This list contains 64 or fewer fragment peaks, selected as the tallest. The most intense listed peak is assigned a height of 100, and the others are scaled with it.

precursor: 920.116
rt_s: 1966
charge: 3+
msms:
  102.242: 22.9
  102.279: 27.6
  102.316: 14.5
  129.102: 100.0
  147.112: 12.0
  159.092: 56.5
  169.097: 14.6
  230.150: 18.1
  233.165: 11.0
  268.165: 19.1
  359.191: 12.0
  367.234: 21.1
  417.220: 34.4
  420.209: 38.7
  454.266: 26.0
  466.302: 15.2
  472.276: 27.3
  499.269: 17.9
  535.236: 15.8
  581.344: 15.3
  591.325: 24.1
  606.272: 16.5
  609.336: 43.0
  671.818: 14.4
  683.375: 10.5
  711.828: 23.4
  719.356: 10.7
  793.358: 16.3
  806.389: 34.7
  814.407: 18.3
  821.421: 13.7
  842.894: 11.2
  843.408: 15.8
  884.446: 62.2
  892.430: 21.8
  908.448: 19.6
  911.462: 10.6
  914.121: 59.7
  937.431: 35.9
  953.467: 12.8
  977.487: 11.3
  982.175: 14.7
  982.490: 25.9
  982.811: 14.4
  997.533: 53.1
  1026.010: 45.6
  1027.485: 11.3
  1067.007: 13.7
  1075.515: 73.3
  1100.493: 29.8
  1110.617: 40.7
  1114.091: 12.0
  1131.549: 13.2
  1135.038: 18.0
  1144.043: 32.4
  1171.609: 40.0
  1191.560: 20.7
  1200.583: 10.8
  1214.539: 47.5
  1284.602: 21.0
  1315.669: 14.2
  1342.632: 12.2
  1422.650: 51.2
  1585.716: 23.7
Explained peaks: 129.102 [y1-H2O], 1075.515 [y19^2], 914.121 [prec-H2O^3], 1214.539 [y11], 609.336 [b5], 420.209 [y4], 937.431 [y9], 806.389 [y8], 1144.043 [y20^2], 1100.493 [y10], 472.276 [b4], 454.266 [b4-H2O], 591.325 [b5-H2O], 814.407 [y15^2], 230.150 [internal TK], 1135.038 [y20-H2O^2], 606.272 [y6], 535.236 [y5], 581.344 [a5], 671.818 [y12^2], 1315.669 [b11], 821.421 [b14-NH3^2], 1067.007 [y19-NH3^2], 1131.549 [b9], 1342.632 [y12], 147.112 [y1], 359.191 [b3], 1200.583 [y21^2], 719.356 [y7], 911.462 [b15^2]
Leading candidate: ETKIHPFYDALTKNYMSLADGSEK
Probability: 99%
Molecular formula: C123H188N30O40S | Calculated monoisotopic mass: 2757.3320 Da | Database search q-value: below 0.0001 | Protein: Uncharacterized protein (Amuc_2112, B2UPP3) | Residues: 911-934 | Protein's organism: Akkermansia muciniphila | Order not shown by the fragments: E1-K3, P6-D9, A10-L11, G21-E23

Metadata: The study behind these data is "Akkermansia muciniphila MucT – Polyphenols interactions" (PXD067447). The sample derives from Akkermansia muciniphila ATCC BAA-835. Cell pellets lysed by sonication in Tris buffer, proteins reduced, alkylated and trypsin digested; peptides analysed by nanoLC-MS/MS on an nLC1000 with an Orbitrap Exploris 480. The sample: strain: MucT (ATCC BAA-835); material: cells; medium: basal medium; treatment: vehicle control; time: 12 h. Proteins were digested with trypsin. The mass spectrometer used was Orbitrap Exploris 480, with HCD as the fragmentation method.